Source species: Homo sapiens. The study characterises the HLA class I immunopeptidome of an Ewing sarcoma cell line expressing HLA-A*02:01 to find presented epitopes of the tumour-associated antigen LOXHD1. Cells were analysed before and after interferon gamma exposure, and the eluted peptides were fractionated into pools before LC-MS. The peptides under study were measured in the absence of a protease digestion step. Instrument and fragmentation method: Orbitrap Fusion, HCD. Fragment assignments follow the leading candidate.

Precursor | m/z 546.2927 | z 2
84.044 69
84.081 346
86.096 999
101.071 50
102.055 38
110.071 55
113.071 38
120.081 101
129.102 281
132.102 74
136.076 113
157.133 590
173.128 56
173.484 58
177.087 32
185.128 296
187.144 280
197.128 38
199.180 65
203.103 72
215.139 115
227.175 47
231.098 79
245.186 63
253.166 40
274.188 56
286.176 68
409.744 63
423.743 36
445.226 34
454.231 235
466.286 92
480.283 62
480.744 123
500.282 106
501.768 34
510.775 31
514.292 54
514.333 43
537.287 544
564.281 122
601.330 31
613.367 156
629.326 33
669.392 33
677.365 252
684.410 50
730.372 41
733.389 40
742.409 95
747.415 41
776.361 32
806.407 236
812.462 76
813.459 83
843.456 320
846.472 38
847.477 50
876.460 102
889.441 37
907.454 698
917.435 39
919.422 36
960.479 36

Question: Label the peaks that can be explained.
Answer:
132.102 → y1 +L
564.281 → y4 +REM[Oxidation]
677.365 → y5 +L
806.407 → y6 +E
907.454 → y7 +T
454.231 → y7^2
510.775 → y8^2 +L
185.128 → b2 +AL
286.176 → b3 +T
684.410 → b6 +ELR
960.479 → b8 +EM[Oxidation]
480.744 → b8^2
215.139 → y2-CH4SO
500.282 → y4-CH4SO
613.367 → y5-CH4SO
742.409 → y6-CH4SO
843.456 → y7-CH4SO
889.441 → y7-H2O
445.226 → y7-H2O^2
501.768 → y8-H2O^2
157.133 → a2
514.292 → precursor-CH4SO^2
537.287 → precursor-H2O^2
203.103 → TE-CO internal
231.098 → TE internal
84.044 → Imm-E-H2O
86.096 → Imm-L/I
102.055 → Imm-E

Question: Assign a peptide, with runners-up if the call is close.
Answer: {"ALTELREM[Oxidation]L": "almost certain"}

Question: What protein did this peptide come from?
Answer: Pericentrin (PCNT, O95613), residues 276 to 284.

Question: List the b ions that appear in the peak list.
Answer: b2, b3, b6 and b8.

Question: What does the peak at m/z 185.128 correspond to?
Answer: m/z 185.128 corresponds to b2, i.e. the first 2 residues (AL), charge 1+.

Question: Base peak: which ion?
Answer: It is Imm-L/I at m/z 86.096: the immonium ion of leucine or isoleucine.